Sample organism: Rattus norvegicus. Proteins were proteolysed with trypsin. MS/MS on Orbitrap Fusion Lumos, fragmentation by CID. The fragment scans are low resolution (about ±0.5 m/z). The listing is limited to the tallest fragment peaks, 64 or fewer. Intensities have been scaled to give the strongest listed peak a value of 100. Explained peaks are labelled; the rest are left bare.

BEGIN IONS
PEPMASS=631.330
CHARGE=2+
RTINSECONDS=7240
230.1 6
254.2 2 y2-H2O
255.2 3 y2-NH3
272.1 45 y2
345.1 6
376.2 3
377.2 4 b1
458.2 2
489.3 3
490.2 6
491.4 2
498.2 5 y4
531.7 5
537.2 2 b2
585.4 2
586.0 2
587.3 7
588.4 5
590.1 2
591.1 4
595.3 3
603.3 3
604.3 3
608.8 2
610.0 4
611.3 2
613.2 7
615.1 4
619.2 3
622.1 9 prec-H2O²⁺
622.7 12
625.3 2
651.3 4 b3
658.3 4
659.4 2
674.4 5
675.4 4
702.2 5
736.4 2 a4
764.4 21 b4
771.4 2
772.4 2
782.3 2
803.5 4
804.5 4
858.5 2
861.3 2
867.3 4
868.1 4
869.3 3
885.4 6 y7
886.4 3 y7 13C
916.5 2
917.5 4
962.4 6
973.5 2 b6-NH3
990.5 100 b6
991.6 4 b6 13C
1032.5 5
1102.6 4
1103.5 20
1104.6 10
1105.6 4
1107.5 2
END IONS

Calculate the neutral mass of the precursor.
First m/z − 1.00728, then × 2: 1260.645 Da.

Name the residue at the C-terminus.
Arginine, R.

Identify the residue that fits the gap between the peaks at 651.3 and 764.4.
The observed gap, 113.1, agrees with the residue mass of leucine or isoleucine (L/I), 113.1.

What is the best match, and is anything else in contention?
[TMT6plex]-FC[Carbamidomethyl]NLPEPR - 99%

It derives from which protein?
Serotransferrin (Tf, P12346), residues 155 to 162; it is shared, with other genes numbering 1.

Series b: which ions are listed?
b1, b2, b3, b4 and b6.

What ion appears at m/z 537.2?
The ion b2 gives the peak at m/z 537.2; it corresponds to the first 2 residues (FC), charge 1+.